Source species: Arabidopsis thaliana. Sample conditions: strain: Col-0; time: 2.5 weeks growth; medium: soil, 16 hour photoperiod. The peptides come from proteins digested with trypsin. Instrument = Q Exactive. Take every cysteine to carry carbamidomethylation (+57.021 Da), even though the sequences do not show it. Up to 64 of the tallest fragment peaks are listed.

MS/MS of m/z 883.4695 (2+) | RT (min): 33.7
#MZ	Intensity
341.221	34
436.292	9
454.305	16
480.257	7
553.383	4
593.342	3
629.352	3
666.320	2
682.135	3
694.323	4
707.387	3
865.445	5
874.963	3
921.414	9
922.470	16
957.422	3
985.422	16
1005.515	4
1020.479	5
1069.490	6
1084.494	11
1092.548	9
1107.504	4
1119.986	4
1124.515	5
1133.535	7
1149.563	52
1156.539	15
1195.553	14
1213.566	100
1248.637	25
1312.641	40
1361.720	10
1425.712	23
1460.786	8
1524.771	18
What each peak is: y4+ 480.26 | y5+ 593.34 | y6+ 707.39 | y8+ 865.45 | y9+ 922.47 | y10+ 1069.49 | y11+ 1156.54 | y12+ 1213.57 | y13+ 1312.64 | y14+ 1425.71 | y15+ 1524.77 | b3+ 341.22 | b4+ 454.31 | y10-CH4SO+ 1005.52 | y11-CH4SO+ 1092.55 | y12-CH4SO+ 1149.56 | y12-H2O+ 1195.55 | y13-CH4SO+ 1248.64 | y14-CH4SO+ 1361.72 | y15-CH4SO+ 1460.79 | b4-H2O+ 436.29 | parent-NH3++ 874.96
Best match: QIVLVGSM[Oxidation]GGTNINHPL
Match confidence: high
Error: +2.9 ppm; Matched intensity: 84%; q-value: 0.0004; Neutral mass: 1764.924 Da; Peptide ends: one end was not made by the enzyme; Residues whose order the peaks leave open: Q1-I2, G10-T11, N14-L17